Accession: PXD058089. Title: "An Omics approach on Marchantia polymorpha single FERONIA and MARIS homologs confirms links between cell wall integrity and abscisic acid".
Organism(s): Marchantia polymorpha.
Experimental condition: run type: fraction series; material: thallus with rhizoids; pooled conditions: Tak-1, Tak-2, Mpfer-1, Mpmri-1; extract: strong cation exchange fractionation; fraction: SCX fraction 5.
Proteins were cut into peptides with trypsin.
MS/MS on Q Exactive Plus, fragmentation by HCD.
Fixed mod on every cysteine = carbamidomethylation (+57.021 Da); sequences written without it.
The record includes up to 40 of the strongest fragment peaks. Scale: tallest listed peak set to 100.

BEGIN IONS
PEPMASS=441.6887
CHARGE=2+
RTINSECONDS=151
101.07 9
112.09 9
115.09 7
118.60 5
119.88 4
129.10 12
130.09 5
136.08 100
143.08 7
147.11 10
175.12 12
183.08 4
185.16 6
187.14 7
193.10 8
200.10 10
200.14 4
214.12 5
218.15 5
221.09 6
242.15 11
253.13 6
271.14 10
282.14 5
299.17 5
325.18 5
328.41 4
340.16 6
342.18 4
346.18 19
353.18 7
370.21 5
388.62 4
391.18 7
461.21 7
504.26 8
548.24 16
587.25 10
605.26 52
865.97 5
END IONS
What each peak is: 175.12 [y1+ +R], 346.18 [y3+ +GN], 461.21 [y4+ +D], 548.24 [y5+ +S], 605.26 [y6+ +G], 587.25 [y6-H2O+], 193.10 [GY-CO internal], 221.09 [GY internal], 112.09 [immonium R-NH3], 136.08 [immonium Y]
Possible sequences:
- GGYGSDGNR (very strong)
Mods: none; Mass error: +0.1 ppm; Explained intensity: 55%; Bond coverage: 5 of 8; Source protein: Uncharacterized protein (AXG93_2584s1480, A0A176VGN8); Protein positions: 593-601